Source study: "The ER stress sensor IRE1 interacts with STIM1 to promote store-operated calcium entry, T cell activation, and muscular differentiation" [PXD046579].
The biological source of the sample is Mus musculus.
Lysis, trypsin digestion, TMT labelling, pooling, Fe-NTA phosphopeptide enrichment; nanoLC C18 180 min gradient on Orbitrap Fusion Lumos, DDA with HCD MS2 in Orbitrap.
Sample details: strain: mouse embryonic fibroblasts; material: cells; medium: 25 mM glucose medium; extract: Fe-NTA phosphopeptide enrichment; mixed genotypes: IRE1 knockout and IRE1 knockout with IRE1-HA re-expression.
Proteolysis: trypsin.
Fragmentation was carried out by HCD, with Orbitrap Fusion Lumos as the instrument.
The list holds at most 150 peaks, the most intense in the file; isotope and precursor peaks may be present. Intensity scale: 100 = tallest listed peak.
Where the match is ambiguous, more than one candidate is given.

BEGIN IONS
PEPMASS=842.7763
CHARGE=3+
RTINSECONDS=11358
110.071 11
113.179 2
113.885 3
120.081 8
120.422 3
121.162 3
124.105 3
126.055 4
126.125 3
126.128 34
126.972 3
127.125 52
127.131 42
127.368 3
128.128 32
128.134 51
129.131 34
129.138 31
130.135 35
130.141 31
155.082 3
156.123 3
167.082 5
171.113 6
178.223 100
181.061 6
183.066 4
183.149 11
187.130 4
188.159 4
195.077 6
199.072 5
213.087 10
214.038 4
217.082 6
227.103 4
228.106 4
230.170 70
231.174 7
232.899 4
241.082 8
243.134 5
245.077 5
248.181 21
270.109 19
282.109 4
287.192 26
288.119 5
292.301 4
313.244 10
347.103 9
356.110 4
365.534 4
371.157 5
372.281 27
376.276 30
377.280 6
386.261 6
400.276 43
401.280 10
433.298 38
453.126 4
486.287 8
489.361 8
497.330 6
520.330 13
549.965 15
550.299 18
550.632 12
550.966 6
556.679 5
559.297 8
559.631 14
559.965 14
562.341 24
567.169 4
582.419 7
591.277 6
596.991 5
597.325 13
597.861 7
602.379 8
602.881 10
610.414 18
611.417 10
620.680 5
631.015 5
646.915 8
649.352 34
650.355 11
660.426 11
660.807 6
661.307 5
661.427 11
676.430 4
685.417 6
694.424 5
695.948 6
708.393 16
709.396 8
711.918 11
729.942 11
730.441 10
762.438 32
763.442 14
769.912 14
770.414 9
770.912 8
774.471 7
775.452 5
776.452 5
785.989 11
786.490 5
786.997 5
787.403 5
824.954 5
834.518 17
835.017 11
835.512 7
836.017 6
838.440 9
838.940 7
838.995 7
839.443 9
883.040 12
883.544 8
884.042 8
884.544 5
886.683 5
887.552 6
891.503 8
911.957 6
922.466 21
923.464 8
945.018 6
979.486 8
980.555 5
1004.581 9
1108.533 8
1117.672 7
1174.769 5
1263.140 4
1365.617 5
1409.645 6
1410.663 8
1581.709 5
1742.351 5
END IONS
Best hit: [+229.1629]-GAGAYIC[+57.0215]GEETALIESIEGK[+229.1629]
Confidence in the match: 0.99
Also possible: none
Modified residues: a TMT 6/10/11-plex tag on the N-terminus, carbamidomethylation on C7 and a TMT 6/10/11-plex tag on K20
Chemical formula: C104[13C]8H182N24[15N]2O37S
Precursor error: -0.7 ppm
Bonds covered: 13 of 19
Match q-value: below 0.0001
From protein: NADH dehydrogenase [ubiquinone] flavoprotein 1, mitochondrial (Ndufv1, Q91YT0)
Residues: 200-219
Organism: Mus musculus
Order not shown by the fragments: A2-A4, E10-A12, E15-I17
Annotation:
  126.125 reporter
  126.128 reporter
  127.125 reporter
  127.131 reporter
  128.128 reporter
  128.134 reporter
  129.131 reporter
  129.138 reporter
  130.135 reporter
  130.141 reporter
  230.170 intact tag
  231.174 intact tag isotope
  287.192 b1
  347.103 internal C[+57.0215]GE
  376.276 y1
  377.280 y1 isotope
  433.298 y2
  486.287 b4
  562.341 y3
  649.352 b5
  650.355 b5 isotope
  762.438 b6
  763.442 b6 isotope
  891.503 y6
  922.466 b7
  923.464 b7 isotope
  979.486 b8
  1004.581 y7
  1108.533 b9
  1117.672 y8